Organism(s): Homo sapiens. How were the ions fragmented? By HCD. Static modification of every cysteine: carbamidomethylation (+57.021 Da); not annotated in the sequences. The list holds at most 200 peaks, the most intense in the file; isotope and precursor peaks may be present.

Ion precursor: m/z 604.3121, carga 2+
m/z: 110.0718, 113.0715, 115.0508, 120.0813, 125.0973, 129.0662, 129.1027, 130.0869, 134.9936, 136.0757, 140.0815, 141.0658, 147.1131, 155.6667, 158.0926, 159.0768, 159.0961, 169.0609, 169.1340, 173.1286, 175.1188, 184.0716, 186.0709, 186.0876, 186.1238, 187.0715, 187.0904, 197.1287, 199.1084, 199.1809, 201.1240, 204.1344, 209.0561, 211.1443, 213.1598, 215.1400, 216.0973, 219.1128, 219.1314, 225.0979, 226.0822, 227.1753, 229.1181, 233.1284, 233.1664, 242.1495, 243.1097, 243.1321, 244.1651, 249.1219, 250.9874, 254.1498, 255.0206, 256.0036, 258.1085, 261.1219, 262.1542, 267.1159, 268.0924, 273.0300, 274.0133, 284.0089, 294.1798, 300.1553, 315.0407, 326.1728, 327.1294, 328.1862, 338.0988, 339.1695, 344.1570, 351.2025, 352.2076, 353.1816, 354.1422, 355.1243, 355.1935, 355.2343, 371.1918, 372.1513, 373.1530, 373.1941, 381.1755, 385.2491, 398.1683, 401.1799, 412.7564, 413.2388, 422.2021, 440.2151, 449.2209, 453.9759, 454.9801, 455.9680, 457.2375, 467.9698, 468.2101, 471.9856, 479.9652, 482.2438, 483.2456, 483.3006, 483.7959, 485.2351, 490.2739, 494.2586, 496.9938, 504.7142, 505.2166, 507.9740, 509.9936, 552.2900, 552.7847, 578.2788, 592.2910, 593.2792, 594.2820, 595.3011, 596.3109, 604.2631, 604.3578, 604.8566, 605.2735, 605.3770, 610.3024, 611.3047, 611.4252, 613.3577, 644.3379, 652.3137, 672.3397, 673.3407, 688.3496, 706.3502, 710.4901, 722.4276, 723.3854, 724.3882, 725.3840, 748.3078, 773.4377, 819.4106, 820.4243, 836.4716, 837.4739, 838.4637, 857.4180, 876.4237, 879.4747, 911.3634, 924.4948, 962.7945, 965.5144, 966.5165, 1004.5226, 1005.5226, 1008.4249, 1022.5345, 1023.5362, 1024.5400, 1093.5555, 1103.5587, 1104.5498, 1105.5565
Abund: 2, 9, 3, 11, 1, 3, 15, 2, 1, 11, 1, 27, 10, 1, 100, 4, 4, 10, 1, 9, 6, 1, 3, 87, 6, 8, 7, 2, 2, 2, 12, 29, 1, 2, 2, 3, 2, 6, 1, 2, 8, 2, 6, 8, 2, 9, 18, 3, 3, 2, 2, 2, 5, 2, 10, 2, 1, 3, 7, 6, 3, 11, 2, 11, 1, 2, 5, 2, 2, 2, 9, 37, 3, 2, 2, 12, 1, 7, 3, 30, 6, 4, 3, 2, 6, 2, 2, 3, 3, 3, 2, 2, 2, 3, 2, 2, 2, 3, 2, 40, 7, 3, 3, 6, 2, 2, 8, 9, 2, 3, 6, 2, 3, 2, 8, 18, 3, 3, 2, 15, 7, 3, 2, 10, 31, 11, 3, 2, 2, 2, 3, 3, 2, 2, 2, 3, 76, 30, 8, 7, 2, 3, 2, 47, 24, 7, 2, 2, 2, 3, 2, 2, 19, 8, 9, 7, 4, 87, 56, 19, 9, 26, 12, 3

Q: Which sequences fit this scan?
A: NAGEILQMFGK
ID confidence: near certain

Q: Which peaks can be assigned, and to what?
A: {"147.1131": "y1", "204.1344": "y2", "351.2025": "y3", "482.2438": "y4", "610.3024": "y5", "723.3854": "y6", "836.4716": "y7", "965.5144": "y8", "1022.5345": "y9", "186.0876": "b2", "243.1097": "b3", "372.1513": "b4", "485.2351": "b5", "857.4180": "b8", "129.1027": "y1-H2O", "130.0869": "y1-NH3", "186.1238": "y2-H2O", "593.2792": "y5-NH3", "1004.5226": "y9-H2O", "169.0609": "b2-NH3", "225.0979": "b3-H2O", "226.0822": "b3-NH3", "354.1422": "b4-H2O", "355.1243": "b4-NH3", "468.2101": "b5-NH3", "158.0926": "a2", "344.1570": "a4", "457.2375": "a5", "595.3011": "prec-H2O++", "129.0662": "int AG", "159.0768": "int GE-CO", "187.0715": "int GE", "199.1809": "int IL-CO", "215.1400": "int EI-CO", "227.1753": "int IL", "242.1495": "int LQ", "243.1321": "int EI", "258.1085": "int AGE", "300.1553": "int GEI", "355.2343": "int ILQ", "371.1918": "int AGEI", "413.2388": "int GEIL", "120.0813": "immonium F", "159.0961": "a2 isotope", "187.0904": "b2 isotope", "352.2076": "y3 isotope", "373.1530": "b4 isotope", "483.2456": "y4 isotope", "594.2820": "y5-NH3 isotope", "611.3047": "y5 isotope", "724.3882": "y6 isotope", "837.4739": "y7 isotope", "966.5165": "y8 isotope", "1005.5226": "y9-H2O isotope", "1023.5362": "y9 isotope", "1024.5400": "y9 2nd isotope"}

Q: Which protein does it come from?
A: Guanylate cyclase soluble subunit beta-1 (GUCY1B1, Q02153), residues 62 to 72.

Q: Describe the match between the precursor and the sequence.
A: Theoretical m/z = 604.3106, thus error = +2.4 ppm.

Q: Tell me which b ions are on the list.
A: b2, b3, b4, b5 and b8.

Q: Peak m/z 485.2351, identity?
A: mz=485.2351; ion=b5; description=the first 5 residues (NAGEI), charge 1+